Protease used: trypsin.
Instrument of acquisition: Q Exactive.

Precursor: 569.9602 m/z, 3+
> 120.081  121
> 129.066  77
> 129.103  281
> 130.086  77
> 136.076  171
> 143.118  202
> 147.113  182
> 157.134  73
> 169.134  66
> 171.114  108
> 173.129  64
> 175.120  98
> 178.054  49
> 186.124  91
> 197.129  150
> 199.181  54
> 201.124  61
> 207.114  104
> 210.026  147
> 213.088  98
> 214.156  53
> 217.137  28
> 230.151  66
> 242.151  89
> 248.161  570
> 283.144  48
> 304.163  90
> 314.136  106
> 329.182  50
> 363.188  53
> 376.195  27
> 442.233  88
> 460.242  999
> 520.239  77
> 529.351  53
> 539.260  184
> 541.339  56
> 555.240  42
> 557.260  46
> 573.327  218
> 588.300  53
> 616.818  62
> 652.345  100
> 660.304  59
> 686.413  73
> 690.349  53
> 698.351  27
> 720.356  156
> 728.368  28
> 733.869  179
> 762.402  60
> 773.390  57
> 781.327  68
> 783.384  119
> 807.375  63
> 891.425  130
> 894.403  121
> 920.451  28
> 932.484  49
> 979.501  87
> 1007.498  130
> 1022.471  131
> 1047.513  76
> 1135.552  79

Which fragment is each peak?
m/z 147.11: y1
m/z 248.16: y2
m/z 363.19: y3
m/z 460.24: y4
m/z 573.33: y5
m/z 686.41: y6
m/z 932.48: y8
m/z 1047.51: y9
m/z 588.30: y10(2+)
m/z 616.82: y11(2+)
m/z 690.35: y12(2+)
m/z 733.87: y13(2+)
m/z 129.07: b2
m/z 242.15: b3
m/z 329.18: b4
m/z 891.43: b9
m/z 1022.47: b10
m/z 1135.55: b11
m/z 129.10: y1-H2O
m/z 130.09: y1-NH3
m/z 230.15: y2-H2O
m/z 442.23: y4-H2O
m/z 214.16: a3
m/z 143.12: internal GI-CO
m/z 171.11: internal GI
m/z 173.13: internal IS-CO
m/z 186.12: internal GK
m/z 201.12: internal IS
m/z 213.09: internal PD
m/z 314.14: internal PDT
m/z 120.08: immonium F

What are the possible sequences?
AGISFGKDDMLIPDTK [high, 99%]

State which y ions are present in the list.
y1, y2, y3, y4, y5, y6, y8, y9, y10, y11, y12 and y13.

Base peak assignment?
That peak, m/z 460.242, is y4: the last 4 residues (PDTK), charge 1+.